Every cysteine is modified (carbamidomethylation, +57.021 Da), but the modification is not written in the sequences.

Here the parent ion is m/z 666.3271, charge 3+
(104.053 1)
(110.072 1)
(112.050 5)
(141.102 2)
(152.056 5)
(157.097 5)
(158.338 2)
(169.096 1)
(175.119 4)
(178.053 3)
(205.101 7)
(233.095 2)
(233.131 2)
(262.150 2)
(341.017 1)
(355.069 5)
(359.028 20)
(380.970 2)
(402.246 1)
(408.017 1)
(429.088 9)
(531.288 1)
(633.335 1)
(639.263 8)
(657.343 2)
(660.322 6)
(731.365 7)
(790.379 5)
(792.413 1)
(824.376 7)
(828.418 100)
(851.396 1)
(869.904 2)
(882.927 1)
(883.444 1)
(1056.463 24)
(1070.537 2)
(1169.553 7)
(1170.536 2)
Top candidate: TMGKPPVDDDIPAEEQVR
Probability correct: 99%
PTMs: none
Elemental formula: C84H137N23O31S
Mass error: +1.2 ppm
Bond coverage: 9 of 17
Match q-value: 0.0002
From protein: Phosphoglycolate phosphatase (gph, P58422)
Location: 75-92
Organism: Escherichia coli
Observed mass: 1995.959 Da
Fragment assignments: 828.418: y7; 1056.463: b10; 639.263: internal PPVDDD; 731.365: y6; 1169.553: b11; 205.101: a2; 660.322: y5; 790.379: y14^2+; 175.119: y1; 233.095: b2; 141.102: internal PA-CO; 169.096: internal PA; 531.288: y4; 882.927: y16^2+; 402.246: y3; 104.053: immonium M

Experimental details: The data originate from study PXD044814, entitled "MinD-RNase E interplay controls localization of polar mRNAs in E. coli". Organism(s): Escherichia coli. The sample: strain: chi1488 (minicell-producing); material: minicells (cell poles); extract: anti-GFP pull-down of MS2-GFP-bound RNA, on-bead tryptic digest. The proteins underwent trypsin digestion. Run on Q Exactive Plus. Fragment peaks have been charge-reduced to 1+ wherever their charge could be determined.